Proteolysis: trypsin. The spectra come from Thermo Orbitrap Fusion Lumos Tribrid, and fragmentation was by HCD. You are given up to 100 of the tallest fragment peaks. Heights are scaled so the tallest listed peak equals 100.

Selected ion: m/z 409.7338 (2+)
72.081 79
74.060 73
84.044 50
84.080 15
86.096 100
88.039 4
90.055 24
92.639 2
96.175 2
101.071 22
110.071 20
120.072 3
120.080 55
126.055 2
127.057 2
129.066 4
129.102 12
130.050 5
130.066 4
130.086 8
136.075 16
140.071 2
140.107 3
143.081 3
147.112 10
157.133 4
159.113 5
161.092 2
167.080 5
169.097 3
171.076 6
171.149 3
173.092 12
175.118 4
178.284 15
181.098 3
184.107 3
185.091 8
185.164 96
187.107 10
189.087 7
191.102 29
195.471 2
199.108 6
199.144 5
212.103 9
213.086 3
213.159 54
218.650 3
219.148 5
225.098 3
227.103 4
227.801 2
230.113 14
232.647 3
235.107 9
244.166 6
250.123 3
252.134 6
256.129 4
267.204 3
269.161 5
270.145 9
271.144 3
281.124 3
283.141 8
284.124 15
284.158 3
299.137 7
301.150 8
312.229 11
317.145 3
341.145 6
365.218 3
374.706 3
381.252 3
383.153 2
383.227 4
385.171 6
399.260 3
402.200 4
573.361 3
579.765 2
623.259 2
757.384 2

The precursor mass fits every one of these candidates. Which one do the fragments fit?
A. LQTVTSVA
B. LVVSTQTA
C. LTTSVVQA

The peptide is LVVSTQTA (B). Matched ions (b and y): 1 for A, 5 for B and 1 for C.

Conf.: probable
Annotation: 86.096: immonium L/I, 185.164: a2, 72.081: immonium V, 74.060: immonium T, 213.159: b2, 84.044: immonium Q-NH3, 191.102: y2, 90.055: y1, 101.071: immonium Q, 230.113: internal TQ, 173.092: y2-H2O, 312.229: b3, 187.107: internal VS, 212.103: internal TQ-H2O, 301.150: y3-H2O, 299.137: internal STQ-H2O, 189.087: internal ST, 171.076: internal ST-H2O, 199.144: internal VV, 159.113: internal VS-CO, 402.200: y4-H2O, 399.260: b4, 169.097: internal VS-H2O, 171.149: internal VV-CO, 381.252: b4-H2O, 317.145: internal STQ, 161.092: internal ST-CO